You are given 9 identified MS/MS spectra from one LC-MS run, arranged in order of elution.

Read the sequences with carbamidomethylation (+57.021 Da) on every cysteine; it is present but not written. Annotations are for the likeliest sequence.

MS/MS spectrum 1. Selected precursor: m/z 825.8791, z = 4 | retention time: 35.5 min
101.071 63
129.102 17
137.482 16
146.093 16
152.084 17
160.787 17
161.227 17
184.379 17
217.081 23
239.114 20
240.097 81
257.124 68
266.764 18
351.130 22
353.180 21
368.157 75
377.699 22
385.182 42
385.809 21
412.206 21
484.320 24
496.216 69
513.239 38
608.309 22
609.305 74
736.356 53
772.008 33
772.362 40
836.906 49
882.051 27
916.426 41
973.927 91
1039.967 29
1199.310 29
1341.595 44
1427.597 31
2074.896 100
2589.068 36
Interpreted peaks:
m/z 772.362: y6
m/z 1341.595: y11
m/z 916.426: y15^2
m/z 973.927: y16^2
m/z 2074.896: y17
m/z 257.124: b2
m/z 385.182: b3
m/z 513.239: b4
m/z 129.102: y1-H2O
m/z 239.114: b2-H2O
m/z 240.097: b2-NH3
m/z 368.157: b3-NH3
m/z 496.216: b4-NH3
m/z 608.309: b5-H2O
m/z 609.305: b5-NH3
m/z 736.356: b6-H2O
m/z 101.071: a1
m/z 217.081: internal SE
Interpretation: QQQQLQSEQQQDCTTKPQTQDCSQHLK, probability 0.90
Calculated mass: 3299.4895 Da; Precursor mass error: -0.7 ppm; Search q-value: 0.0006

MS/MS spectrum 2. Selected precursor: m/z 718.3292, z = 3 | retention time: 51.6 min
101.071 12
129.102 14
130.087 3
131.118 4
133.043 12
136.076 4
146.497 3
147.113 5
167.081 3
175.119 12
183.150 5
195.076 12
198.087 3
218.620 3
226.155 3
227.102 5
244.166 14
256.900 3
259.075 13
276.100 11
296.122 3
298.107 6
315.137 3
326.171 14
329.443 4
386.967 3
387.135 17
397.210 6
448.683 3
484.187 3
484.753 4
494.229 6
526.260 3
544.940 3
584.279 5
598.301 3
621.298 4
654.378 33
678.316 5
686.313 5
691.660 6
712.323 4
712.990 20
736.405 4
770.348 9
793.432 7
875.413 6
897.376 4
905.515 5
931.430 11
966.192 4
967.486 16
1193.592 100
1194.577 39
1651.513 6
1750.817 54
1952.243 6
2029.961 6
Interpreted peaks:
m/z 175.119: y1
m/z 736.405: y6
m/z 793.432: y7
m/z 967.486: y9
m/z 1193.592: y11
m/z 770.348: y14^2
m/z 875.413: y16^2
m/z 276.100: b2
m/z 259.075: b2-NH3
m/z 387.135: b3-NH3
m/z 484.187: b4-NH3
m/z 101.071: a1
m/z 712.323: precursor-H2O^3
m/z 326.171: internal PLD
m/z 397.210: internal PLDA
m/z 133.043: imm C(cam)
Interpretation: QM[Oxidation]QPLDACPESSGPHDVLR, probability 0.90
Calculated mass: 2151.9677 Da; Precursor mass error: -0.9 ppm; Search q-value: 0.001

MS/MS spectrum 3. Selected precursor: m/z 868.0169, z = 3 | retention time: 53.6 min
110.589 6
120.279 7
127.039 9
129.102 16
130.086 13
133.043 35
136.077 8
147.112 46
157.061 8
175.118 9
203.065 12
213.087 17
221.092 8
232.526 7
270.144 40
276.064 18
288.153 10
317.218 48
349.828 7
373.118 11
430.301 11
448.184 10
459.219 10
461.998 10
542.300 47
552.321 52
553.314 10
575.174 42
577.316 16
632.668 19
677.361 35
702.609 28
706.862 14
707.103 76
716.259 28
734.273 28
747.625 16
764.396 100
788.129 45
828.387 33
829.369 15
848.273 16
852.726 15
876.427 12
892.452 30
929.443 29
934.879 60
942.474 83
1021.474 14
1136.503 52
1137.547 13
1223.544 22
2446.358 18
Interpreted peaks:
m/z 147.112: y1
m/z 317.218: y3
m/z 430.301: y4
m/z 677.361: y6
m/z 764.396: y7
m/z 892.452: y8
m/z 1223.544: y11
m/z 934.879: y17^2
m/z 288.153: b3
m/z 448.184: b4
m/z 734.273: b7
m/z 129.102: y1-H2O
m/z 130.086: y1-NH3
m/z 157.061: b2-H2O
m/z 270.144: b3-H2O
m/z 716.259: b7-H2O
m/z 203.065: internal SD
m/z 213.087: internal PD
m/z 276.064: internal CD
m/z 373.118: internal PDC
m/z 575.174: internal PDCSD
m/z 133.043: imm C(cam)
Interpretation: SSICDGNPDCSDASDEQSCSLGLK, probability 0.90
Calculated mass: 2601.0265 Da; Precursor mass error: +0.9 ppm; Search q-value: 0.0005

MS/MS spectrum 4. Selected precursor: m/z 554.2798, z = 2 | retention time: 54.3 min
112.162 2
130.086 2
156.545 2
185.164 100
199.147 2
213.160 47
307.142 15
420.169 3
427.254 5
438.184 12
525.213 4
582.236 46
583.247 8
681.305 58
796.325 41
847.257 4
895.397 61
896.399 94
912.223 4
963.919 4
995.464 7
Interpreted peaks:
m/z 307.142: y2
m/z 438.184: y3
m/z 525.213: y4
m/z 582.236: y5
m/z 681.305: y6
m/z 796.325: y7
m/z 895.397: y8
m/z 213.160: b2
m/z 427.254: b4
m/z 130.086: y1-NH3
m/z 420.169: y3-H2O
m/z 185.164: a2
Interpretation: LVVDVGSMCK, probability 0.99
Calculated mass: 1106.5464 Da; Precursor mass error: -1.2 ppm; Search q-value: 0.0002

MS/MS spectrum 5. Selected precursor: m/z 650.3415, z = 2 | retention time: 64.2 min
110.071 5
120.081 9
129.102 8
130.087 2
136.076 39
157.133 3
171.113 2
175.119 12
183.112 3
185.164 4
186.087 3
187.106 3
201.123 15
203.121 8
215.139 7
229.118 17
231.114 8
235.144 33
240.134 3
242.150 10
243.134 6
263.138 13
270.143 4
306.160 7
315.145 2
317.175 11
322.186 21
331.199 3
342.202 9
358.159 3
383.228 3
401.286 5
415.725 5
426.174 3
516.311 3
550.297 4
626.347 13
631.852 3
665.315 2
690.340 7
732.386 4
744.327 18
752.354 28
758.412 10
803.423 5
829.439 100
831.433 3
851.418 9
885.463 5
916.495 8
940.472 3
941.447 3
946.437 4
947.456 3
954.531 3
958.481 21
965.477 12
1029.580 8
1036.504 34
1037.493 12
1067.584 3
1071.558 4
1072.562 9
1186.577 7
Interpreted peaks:
m/z 175.119: y1
m/z 401.286: y3
m/z 516.311: y4
m/z 732.386: y6
m/z 829.439: y7
m/z 958.481: y8
m/z 1071.558: y9
m/z 229.118: b2
m/z 342.202: b3
m/z 940.472: y8-H2O
m/z 941.447: y8-NH3
m/z 201.123: a2
m/z 358.159: internal DIE
Interpretation: IDIEPSEDIIR, probability 0.99
Calculated mass: 1298.6718 Da; Precursor mass error: -2.6 ppm; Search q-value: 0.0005

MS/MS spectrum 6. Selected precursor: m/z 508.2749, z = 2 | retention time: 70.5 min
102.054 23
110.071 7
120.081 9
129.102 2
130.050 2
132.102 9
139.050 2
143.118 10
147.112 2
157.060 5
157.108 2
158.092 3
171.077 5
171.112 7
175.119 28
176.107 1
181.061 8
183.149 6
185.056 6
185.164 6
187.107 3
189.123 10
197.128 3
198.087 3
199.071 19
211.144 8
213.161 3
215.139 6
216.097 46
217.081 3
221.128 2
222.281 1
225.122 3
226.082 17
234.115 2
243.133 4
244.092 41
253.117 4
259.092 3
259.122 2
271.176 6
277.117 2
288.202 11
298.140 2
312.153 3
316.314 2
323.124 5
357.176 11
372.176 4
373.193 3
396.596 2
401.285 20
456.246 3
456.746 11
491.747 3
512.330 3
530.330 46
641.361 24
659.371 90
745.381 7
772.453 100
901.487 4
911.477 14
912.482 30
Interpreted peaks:
m/z 175.119: y1
m/z 288.202: y2
m/z 401.285: y3
m/z 530.330: y4
m/z 659.371: y5
m/z 772.453: y6
m/z 244.092: b2
m/z 357.176: b3
m/z 157.108: y1-H2O
m/z 158.092: y1-NH3
m/z 271.176: y2-NH3
m/z 641.361: y5-H2O
m/z 226.082: b2-H2O
m/z 216.097: a2
m/z 215.139: internal EL-CO
m/z 225.122: internal EL-H2O
m/z 243.133: internal EL
m/z 259.092: internal EE
m/z 372.176: internal ELE
m/z 102.054: imm E
Interpretation: NELEELLR, probability 0.99
Calculated mass: 1014.5346 Da; Precursor mass error: +0.7 ppm; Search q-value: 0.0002

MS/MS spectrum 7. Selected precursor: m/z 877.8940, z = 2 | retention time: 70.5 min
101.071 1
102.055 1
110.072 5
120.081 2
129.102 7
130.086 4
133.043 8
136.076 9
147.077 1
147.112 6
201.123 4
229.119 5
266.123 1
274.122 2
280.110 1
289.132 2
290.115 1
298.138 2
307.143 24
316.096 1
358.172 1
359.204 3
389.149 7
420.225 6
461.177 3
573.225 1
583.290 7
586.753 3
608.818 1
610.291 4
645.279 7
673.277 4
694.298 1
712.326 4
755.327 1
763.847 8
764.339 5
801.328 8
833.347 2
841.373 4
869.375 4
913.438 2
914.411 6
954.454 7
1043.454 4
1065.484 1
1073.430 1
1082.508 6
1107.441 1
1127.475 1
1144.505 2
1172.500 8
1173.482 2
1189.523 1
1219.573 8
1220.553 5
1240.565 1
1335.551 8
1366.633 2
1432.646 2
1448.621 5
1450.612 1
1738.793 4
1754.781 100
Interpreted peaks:
m/z 147.112: y1
m/z 307.143: y2
m/z 420.225: y3
m/z 583.290: y4
m/z 712.326: y5
m/z 841.373: y6
m/z 954.454: y7
m/z 1082.508: y8
m/z 1219.573: y9
m/z 610.291: y9^2
m/z 1366.633: y10
m/z 763.847: y11^2
m/z 229.119: b2
m/z 389.149: b3
m/z 673.277: b5
m/z 801.328: b6
m/z 914.411: b7
m/z 1043.454: b8
m/z 1172.500: b9
m/z 586.753: b9^2
m/z 1335.551: b10
m/z 129.102: y1-H2O
m/z 130.086: y1-NH3
m/z 289.132: y2-H2O
m/z 290.115: y2-NH3
m/z 1065.484: y8-NH3
m/z 755.327: y11-NH3^2
m/z 201.123: a2
m/z 645.279: a5
m/z 1144.505: a9
m/z 869.375: precursor-NH3^2
m/z 1754.781: precursor
m/z 266.123: internal HQ
m/z 274.122: internal LC
m/z 573.225: internal CFHQ
m/z 101.071: imm Q
m/z 102.055: imm E
m/z 110.072: imm H
m/z 120.081: imm F
m/z 133.043: imm C(cam)
m/z 136.076: imm Y
Interpretation: VECFHQLEEYLCK, probability 0.99
Calculated mass: 1753.7804 Da; Precursor mass error: -3.9 ppm; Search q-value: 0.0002

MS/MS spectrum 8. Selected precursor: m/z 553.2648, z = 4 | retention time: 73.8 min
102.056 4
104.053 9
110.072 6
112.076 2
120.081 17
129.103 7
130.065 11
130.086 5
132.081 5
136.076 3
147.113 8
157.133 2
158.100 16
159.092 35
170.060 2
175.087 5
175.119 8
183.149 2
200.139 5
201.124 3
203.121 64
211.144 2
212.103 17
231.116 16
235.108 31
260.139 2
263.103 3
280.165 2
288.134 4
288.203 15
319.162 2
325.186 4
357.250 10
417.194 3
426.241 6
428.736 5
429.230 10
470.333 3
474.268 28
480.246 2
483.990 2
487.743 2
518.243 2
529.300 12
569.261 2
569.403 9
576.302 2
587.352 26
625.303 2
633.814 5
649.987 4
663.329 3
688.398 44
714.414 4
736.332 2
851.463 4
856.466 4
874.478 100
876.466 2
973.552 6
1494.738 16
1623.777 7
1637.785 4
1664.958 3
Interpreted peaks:
m/z 147.113: y1
m/z 319.162: y3
m/z 529.300: y5
m/z 714.414: y7
m/z 426.241: y8^2
m/z 576.302: y10^2
m/z 633.814: y11^2
m/z 1494.738: y13
m/z 1623.777: y14
m/z 649.987: y17^3
m/z 487.743: y17^4
m/z 263.103: b2
m/z 129.103: y1-H2O
m/z 130.086: y1-NH3
m/z 625.303: y11-NH3^2
m/z 235.108: a2
m/z 325.186: internal PNI
m/z 569.261: internal PNIED
m/z 102.056: imm E
m/z 110.072: imm H
m/z 120.081: imm F
m/z 159.092: imm W
Interpretation: DFPNIEDLDNWHGKPLGDK, probability 0.90
Calculated mass: 2209.0440 Da; Precursor mass error: -6.3 ppm; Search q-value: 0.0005

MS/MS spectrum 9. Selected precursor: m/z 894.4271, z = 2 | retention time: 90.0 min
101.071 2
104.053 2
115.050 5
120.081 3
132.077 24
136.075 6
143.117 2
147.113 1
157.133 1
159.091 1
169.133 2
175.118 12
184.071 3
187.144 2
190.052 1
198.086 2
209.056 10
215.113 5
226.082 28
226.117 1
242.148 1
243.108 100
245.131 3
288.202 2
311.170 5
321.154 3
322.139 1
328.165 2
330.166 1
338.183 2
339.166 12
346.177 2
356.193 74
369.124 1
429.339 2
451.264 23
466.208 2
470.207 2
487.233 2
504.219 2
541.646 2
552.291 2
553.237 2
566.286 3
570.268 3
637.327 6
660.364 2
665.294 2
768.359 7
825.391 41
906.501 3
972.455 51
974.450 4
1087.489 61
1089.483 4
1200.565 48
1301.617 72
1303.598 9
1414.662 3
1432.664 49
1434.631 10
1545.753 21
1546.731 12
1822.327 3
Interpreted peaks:
m/z 175.118: y1
m/z 288.202: y2
m/z 451.264: y3
m/z 566.286: y4
m/z 637.327: y5
m/z 768.359: y6
m/z 825.391: y7
m/z 972.455: y8
m/z 1087.489: y9
m/z 1200.565: y10
m/z 1301.617: y11
m/z 1432.664: y12
m/z 1545.753: y13
m/z 243.108: b2
m/z 356.193: b3
m/z 487.233: b4
m/z 1414.662: y12-H2O
m/z 226.082: b2-NH3
m/z 338.183: b3-H2O
m/z 339.166: b3-NH3
m/z 470.207: b4-NH3
m/z 570.268: b5-H2O
m/z 215.113: a2
m/z 242.148: internal QL
m/z 245.131: internal LM
m/z 328.165: internal LMT-H2O
m/z 330.166: internal TLD
m/z 346.177: internal LMT
m/z 101.071: imm Q
m/z 104.053: imm M
m/z 120.081: imm F
m/z 136.075: imm Y
Interpretation: NQLMTLDFGMADYLR, probability 0.99
Calculated mass: 1786.8382 Da; Precursor mass error: +0.8 ppm; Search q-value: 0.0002

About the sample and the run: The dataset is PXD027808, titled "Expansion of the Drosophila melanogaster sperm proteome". Sampled organism(s): Drosophila melanogaster. Sperm in LDS buffer with reducing agent, 1D SDS-PAGE, in-gel trypsin digestion; nano C18 EASY-spray column, 120 min acetonitrile gradient; Q Exactive, data-dependent Top 20 MS/MS. Recorded for this sample: strain: w1118; material: sperm from seminal vesicles; time: 7 days old; medium: cornmeal medium. For digestion, trypsin was used. Spectra were acquired on Q Exactive.